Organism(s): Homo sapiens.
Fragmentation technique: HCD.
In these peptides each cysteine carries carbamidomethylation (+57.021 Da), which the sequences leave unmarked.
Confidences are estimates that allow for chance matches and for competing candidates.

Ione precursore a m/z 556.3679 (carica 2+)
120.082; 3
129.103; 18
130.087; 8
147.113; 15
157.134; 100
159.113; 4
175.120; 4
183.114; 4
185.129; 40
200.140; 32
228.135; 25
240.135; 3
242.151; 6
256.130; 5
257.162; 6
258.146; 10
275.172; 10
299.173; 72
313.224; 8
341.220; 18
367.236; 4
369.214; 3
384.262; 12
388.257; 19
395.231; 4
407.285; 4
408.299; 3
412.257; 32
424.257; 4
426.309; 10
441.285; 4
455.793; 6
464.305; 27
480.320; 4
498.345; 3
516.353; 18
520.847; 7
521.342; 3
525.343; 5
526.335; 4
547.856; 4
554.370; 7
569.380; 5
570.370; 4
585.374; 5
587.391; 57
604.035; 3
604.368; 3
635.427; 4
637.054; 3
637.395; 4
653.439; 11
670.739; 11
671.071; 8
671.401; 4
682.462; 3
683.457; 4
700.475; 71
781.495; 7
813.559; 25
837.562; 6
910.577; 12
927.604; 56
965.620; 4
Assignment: AINLLAKLQK (very strong, 99%)
Elemental formula: C51H94N14O13
Error: +7.9 ppm
Protein match: Epidermal growth factor receptor kinase substrate 8-like protein 2 (EPS8L2, Q9H6S3)
Species: Homo sapiens
Precursor neutral mass: 1110.721 Da
Explained peaks:
* 147.11 = y1
* 275.17 = y2
* 388.26 = y3
* 516.35 = y4
* 587.39 = y5
* 700.48 = y6
* 813.56 = y7
* 407.29 = y7^2
* 927.60 = y8
* 464.31 = y8^2
* 520.85 = y9^2
* 185.13 = b2
* 299.17 = b3
* 412.26 = b4
* 525.34 = b5
* 837.56 = b8
* 965.62 = b9
* 129.10 = y1-H2O
* 130.09 = y1-NH3
* 257.16 = y2-H2O
* 258.15 = y2-NH3
* 498.35 = y4-H2O
* 910.58 = y8-NH3
* 455.79 = y8-NH3^2
* 395.23 = b4-NH3
* 157.13 = a2
* 384.26 = a4
* 547.86 = prec-NH3^2
* 200.14 = internal-AK
* 228.14 = internal-IN
* 242.15 = internal-LQ
* 313.22 = internal-LAK
* 341.22 = internal-INL
* 426.31 = internal-LLAK
* 441.29 = internal-AKLQ